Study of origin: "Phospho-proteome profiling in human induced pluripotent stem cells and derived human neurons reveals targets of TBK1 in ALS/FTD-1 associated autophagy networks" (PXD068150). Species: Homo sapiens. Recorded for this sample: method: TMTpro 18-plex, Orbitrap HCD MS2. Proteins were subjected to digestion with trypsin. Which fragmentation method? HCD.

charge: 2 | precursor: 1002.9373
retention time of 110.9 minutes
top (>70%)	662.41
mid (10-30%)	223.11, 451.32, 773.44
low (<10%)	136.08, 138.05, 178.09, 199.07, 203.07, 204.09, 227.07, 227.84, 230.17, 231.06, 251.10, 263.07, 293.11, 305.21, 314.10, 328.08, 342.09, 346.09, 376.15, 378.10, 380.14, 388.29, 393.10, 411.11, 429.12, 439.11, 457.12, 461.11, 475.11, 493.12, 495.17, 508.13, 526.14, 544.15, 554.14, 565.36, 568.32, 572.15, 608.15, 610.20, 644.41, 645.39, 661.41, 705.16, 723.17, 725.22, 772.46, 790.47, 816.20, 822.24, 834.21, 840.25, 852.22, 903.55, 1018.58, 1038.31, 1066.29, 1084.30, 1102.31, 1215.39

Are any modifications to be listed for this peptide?
Yes. The peptide carries the following: oxidation on M8 and a TMTpro tag on K14.

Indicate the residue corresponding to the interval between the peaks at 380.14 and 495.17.
Subtraction gives 115.03, which matches the residue mass of aspartate (D) (115.03).

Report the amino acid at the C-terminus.
Lysine [K].

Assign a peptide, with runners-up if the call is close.
SYEDDDDM(+15.99)DLQPNK(+304.21)
Reliability: confident
Competing matches: nothing close

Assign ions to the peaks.
y3 662.41
a2 223.11
y1 451.32
y4-NH3 773.44
imm Y 136.08
y2 565.36
y4-H2O 772.46
y4 790.47
b2 251.10
internal DDM(+15.99) 378.10
internal DM(+15.99) 263.07
cleaved tag 305.21
internal DDDM(+15.99) 493.12
y6 1018.58
internal DDD 346.09
internal DD 231.06
y5 903.55
y3-NH3 645.39
b9 1102.31
b3 380.14
b7-H2O 822.24
internal M(+15.99)DL 376.15
b9-H2O 1084.30
internal YE 293.11
b7 840.25
internal DDDD 461.11
internal DD-CO 203.07
y3-H2O 644.41
b6 725.22
b4 495.17
b5 610.20
b9-CH4SO 1038.31
b10 1215.39

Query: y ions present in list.
y1, y2, y3, y4, y5 and y6.

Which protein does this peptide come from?
Mini-chromosome maintenance complex-binding protein (MCMBP, Q9BTE3), residues 167 to 180.

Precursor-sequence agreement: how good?
Calculated m/z: 1002.9368; error: +0.5 ppm.

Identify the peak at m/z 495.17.
The peak at m/z 495.17 is the ion b4, which here means the first 4 residues (SYED), charge 1+.